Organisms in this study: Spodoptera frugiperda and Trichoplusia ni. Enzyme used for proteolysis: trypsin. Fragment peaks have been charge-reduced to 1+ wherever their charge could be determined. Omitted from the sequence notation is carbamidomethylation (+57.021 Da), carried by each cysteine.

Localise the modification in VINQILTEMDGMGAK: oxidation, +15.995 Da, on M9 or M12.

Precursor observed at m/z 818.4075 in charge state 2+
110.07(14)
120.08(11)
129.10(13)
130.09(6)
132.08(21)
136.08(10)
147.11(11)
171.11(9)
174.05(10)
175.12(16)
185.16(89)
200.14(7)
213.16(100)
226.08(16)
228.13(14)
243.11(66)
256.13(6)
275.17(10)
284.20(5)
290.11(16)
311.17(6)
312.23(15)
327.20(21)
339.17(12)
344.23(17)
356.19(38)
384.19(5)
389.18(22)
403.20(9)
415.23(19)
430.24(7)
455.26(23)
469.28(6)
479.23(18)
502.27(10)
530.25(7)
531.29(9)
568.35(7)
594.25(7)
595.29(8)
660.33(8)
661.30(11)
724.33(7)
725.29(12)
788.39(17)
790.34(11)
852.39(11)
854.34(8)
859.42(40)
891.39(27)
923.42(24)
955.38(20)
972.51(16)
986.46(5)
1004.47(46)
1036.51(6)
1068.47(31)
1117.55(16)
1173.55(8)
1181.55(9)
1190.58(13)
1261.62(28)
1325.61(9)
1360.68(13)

The evidence from y5 at 479.23 and y6 at 594.25 fits M12 and not M9. Site assignment: M12 (VINQILTEMDGM(+15.99)GAK).

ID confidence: high, 99%
Fragment ions:
129.10  y1-H2O
130.09  y1-NH3
147.11  y1
185.16  a2
200.14  y2-H2O
213.16  b2
275.17  y3
327.20  b3
356.19  internal INQ
415.23  y5-CH4SO
455.26  b4
469.28  internal INQI
479.23  y5
530.25  y6-CH4SO
568.35  b5
594.25  y6
661.30  y7-CH4SO
725.29  y7
790.34  y8-CH4SO
854.34  y8
891.39  y9-CH4SO
955.38  y9
1004.47  y10-CH4SO
1068.47  y10
1117.55  y11-CH4SO
1181.55  y11